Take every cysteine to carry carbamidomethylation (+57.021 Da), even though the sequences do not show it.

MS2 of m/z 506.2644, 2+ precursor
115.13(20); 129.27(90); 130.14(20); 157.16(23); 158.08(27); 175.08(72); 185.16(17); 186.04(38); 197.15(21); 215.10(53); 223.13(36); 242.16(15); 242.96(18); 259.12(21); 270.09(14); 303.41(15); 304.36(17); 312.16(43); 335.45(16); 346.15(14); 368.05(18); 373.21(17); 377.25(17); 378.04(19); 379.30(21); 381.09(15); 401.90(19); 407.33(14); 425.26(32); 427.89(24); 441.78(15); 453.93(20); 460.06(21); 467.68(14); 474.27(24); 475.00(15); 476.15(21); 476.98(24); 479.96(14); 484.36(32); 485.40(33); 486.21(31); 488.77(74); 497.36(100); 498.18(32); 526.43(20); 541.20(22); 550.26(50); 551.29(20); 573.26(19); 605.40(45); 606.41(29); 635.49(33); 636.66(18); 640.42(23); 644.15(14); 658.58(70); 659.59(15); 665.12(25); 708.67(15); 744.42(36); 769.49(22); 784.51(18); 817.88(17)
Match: ELENTIHR [almost certain, 99%]
Modified residues: none
Intensity explained: 26%
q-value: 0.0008
Neutral mass: 1010.514 Da
Residues whose order the peaks leave open: none
Peak labels:
115.13(20) (?); 129.27(90) (?); 130.14(20) (?); 157.16(23) (y1-H2O); 158.08(27) (y1-NH3); 175.08(72) (y1); 185.16(17) (?); 186.04(38) (?); 197.15(21) (?); 215.10(53) (a2); 223.13(36) (?); 242.16(15) (?); 242.96(18) (b2); 259.12(21) (?); 270.09(14) (?); 303.41(15) (?); 304.36(17) (?); 312.16(43) (y2); 335.45(16) (?); 346.15(14) (?); 368.05(18) (?); 373.21(17) (?); 377.25(17) (?); 378.04(19) (?); 379.30(21) (?); 381.09(15) (?); 401.90(19) (?); 407.33(14) (y3-H2O); 425.26(32) (y3); 427.89(24) (?); 441.78(15) (y7++); 453.93(20) (?); 460.06(21) (?); 467.68(14) (?); 474.27(24) (?); 475.00(15) (?); 476.15(21) (?); 476.98(24) (?); 479.96(14) (?); 484.36(32) (?); 485.40(33) (?); 486.21(31) (?); 488.77(74) (?); 497.36(100) (precursor-H2O++); 498.18(32) (?); 526.43(20) (y4); 541.20(22) (?); 550.26(50) (?); 551.29(20) (?); 573.26(19) (?); 605.40(45) (?); 606.41(29) (?); 635.49(33) (?); 636.66(18) (?); 640.42(23) (y5); 644.15(14) (?); 658.58(70) (?); 659.59(15) (?); 665.12(25) (?); 708.67(15) (?); 744.42(36) (?); 769.49(22) (y6); 784.51(18) (?); 817.88(17) (?)

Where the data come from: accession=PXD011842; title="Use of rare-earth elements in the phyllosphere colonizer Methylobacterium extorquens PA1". Sample species: Methylorubrum extorquens PA1. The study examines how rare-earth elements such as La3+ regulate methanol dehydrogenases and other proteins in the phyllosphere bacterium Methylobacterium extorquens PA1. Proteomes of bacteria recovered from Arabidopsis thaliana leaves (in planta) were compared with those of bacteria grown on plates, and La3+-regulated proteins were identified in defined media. Conditions of this sample: strain: PA1; material: bacterial cells. Digested with trypsin. The peptide ions were fragmented by HCD; the mass spectrometer was Orbitrap Fusion. Fragments were measured at unit resolution, so match them within 0.5 m/z.